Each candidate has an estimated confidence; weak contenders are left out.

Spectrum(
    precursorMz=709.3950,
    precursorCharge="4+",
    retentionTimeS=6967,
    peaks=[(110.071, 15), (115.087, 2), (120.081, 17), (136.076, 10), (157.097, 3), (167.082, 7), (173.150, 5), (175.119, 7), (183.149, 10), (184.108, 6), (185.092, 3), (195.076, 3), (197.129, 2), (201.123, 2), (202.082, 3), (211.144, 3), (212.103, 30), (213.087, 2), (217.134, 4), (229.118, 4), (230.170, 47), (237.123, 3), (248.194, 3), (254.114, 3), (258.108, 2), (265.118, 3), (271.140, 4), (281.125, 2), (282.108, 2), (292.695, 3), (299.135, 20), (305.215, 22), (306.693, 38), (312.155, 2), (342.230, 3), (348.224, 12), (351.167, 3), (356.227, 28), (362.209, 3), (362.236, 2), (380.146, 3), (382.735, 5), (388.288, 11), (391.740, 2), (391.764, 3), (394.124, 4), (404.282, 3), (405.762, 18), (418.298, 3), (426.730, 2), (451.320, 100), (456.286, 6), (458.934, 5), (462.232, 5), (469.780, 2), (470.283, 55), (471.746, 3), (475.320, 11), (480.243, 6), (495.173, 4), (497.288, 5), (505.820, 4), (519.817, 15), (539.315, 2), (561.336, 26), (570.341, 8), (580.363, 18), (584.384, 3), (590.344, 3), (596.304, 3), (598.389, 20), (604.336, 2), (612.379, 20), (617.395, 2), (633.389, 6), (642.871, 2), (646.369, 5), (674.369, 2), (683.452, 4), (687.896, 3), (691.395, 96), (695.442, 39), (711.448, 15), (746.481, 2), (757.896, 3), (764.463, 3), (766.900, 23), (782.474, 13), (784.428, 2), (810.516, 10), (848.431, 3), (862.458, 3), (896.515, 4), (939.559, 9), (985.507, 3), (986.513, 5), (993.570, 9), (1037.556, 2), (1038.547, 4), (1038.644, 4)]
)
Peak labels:
  451.320 y1 +K(tmtpro)
  598.389 y2 +F
  695.442 y3 +P
  348.224 y3(2+)
  782.474 y4 +S
  391.740 y4(2+)
  896.515 y5 +N
  993.570 y6 +P
  497.288 y6(2+)
  362.236 b1 +(tmtpro)-G
  475.320 b2 +L
  612.379 b3 +H
  306.693 b3(2+)
  711.448 b4 +V
  356.227 b4(2+)
  810.516 b5 +V
  405.762 b5(2+)
  939.559 b6 +E
  470.283 b6(2+)
  519.817 b7(2+) +V
  570.341 b8(2+) +T
  766.900 b11(2+) +YDD
  764.463 y4-H2O
  382.735 y4-H2O(2+)
  561.336 b8-H2O(2+)
  642.871 b9-H2O(2+)
  757.896 b11-H2O(2+)
  584.384 a3
  683.452 a4
  157.097 internal-SP-CO
  167.082 internal-SP-H2O
  183.149 internal-PI-CO
  184.108 internal-PN-CO
  185.092 internal-SP
  197.129 internal-VP
  201.123 internal-VT
  202.082 internal-NS
  211.144 internal-PI
  212.103 internal-PN
  229.118 internal-VE
  237.123 internal-TY-CO
  265.118 internal-TY
  281.125 internal-PNS-H2O
  299.135 internal-PNS
  312.155 internal-DVP
  380.146 internal-TYD
  394.124 internal-YDD
  495.173 internal-TYDD
  110.071 imm(H)
  120.081 imm(F)
  136.076 imm(Y)
  305.215 whole tag
Candidate peptides:
- (tmtpro)-GLHVVEVTYDDVPIPNSPFK(tmtpro), probability 99%
Molecular formula: C119[13C]14H206N26[15N]4O37; Theoretical neutral mass: 2833.5511 Da; Precursor mass error: -0.1 ppm; Bonds covered: 15 of 19; Source protein: Filamin-B (FLNB, O75369); Position in protein: 1300-1319; Protein's organism: Homo sapiens; Neutral mass: 2833.551 Da; Order not shown by the fragments: Y9-D11, V12-I14

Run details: This one is from Homo sapiens. The study asks how a gain-of-function mutation in the ubiquitin ligase adaptor KLHL24 causes heart failure. It compares patient-derived induced pluripotent stem cell cardiomyocytes carrying the mutation with gene-repaired isogenic controls by TMT proteomics, and patient left ventricle tissue with control tissue by label-free proteomics. Proteins were digested with trypsin. Acquisition: HCD on Orbitrap Exploris 480.